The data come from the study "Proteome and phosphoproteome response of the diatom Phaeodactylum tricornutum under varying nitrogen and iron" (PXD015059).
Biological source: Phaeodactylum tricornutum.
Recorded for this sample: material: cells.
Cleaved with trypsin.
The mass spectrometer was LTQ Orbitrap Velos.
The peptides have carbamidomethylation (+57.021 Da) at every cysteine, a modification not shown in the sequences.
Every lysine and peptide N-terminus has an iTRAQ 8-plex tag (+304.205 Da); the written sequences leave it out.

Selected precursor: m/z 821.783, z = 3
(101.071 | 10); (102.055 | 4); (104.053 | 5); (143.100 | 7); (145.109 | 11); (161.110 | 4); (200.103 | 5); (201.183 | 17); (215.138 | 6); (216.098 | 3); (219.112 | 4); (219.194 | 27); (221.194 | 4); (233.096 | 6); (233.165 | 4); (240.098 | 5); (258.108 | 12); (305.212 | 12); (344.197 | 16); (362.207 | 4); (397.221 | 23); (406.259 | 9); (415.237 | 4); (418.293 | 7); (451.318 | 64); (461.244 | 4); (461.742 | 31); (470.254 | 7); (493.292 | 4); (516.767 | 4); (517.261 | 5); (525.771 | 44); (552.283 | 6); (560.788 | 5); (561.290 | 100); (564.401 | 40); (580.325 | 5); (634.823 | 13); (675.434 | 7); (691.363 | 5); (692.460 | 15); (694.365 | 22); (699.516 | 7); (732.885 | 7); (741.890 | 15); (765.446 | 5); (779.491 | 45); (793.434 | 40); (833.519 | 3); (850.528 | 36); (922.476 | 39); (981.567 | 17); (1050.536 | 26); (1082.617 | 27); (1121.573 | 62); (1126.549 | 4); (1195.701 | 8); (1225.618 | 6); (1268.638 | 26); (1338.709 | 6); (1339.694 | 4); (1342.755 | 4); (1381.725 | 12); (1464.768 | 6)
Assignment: TSSNVEQAFLTMASQIK
Estimated confidence: 99%
PTMs: only the fixed ones
Formula: C93[13C]14H179N27[15N]2O34S
Calculated monoisotopic mass: 2462.3300 Da
Cleavages seen: 16 of 16
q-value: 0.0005
Source protein: Uncharacterized protein (PTTT1_LOCUS22837, A0A8J9S6A1)
Residues: 109-125
Species: Phaeodactylum tricornutum
Neutral mass: 2462.327 Da
Order not shown by the fragments: none
Fragment matches: {"y1": 451.32, "y2": 564.40, "y3": 692.46, "y4": 779.49, "y5": 850.53, "y6": 981.57, "y7": 1082.62, "y8": 1195.70, "b1": 406.26, "b2": 493.29, "b3": 580.33, "b4": 694.37, "b5": 793.43, "b6": 922.48, "b7": 1050.54, "b8": 1121.57, "b9": 1268.64, "b10": 1381.73, "y3-NH3": 675.43, "b11-H2O": 1464.77, "int(QA)": 200.10, "int(LT)": 215.14, "int(SQ)": 216.10, "int(AF)": 219.11, "int(TM)": 233.10, "int(EQ-H2O)": 240.10, "int(EQ)": 258.11, "int(FLT-H2O)": 344.20, "int(FLT)": 362.21, "imm(Q)": 101.07, "imm(E)": 102.06, "imm(M)": 104.05, "intact tag": 305.21}